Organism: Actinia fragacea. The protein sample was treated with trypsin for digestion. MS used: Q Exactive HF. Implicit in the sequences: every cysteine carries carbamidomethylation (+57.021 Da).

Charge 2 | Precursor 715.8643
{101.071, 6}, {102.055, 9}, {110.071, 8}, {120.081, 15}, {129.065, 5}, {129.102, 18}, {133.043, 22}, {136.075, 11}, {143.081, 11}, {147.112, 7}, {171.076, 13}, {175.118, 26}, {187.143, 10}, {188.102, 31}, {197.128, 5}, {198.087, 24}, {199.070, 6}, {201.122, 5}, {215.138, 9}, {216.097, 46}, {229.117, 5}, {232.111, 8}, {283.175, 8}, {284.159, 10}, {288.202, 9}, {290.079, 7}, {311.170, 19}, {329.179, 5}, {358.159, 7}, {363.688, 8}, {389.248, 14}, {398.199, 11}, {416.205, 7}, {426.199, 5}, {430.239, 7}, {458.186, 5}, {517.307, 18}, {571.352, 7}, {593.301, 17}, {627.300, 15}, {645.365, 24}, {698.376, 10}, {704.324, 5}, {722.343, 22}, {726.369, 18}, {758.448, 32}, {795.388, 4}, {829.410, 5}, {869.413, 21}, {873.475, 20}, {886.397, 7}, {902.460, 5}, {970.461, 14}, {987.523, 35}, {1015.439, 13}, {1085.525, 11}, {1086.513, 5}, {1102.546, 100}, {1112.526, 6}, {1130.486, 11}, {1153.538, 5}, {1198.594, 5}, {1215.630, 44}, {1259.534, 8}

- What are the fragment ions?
  - y1 +R, 175.118
- y2 +I, 288.202
- y3 +T, 389.248
- y4 +Q, 517.307
- y5 +Q, 645.365
- y6 +L, 758.448
- y7 +D, 873.475
- y8 +N, 987.523
- y9 +D, 1102.546
- y10 +I, 1215.630
- b2 +NT, 216.097
- b3 +I, 329.179
- y9-NH3, 1085.525
- y10-NH3, 1198.594
- b2-H2O, 198.087
- b2-NH3, 199.070
- b3-H2O, 311.170
- b4-H2O, 426.199
- a2, 188.102
- internal-TI-CO, 187.143
- internal-TI-H2O, 197.128
- internal-ID-CO, 201.122
- internal-TI, 215.138
- internal-ID, 229.117
- internal-IDND, 458.186
- imm Q, 101.071

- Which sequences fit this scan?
  NTIDNDLQQTIR
Probability: 99%

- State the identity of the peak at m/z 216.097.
  It is b2 at m/z 216.097: the first 2 residues (NT), charge 1+.

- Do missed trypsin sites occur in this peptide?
  There are none.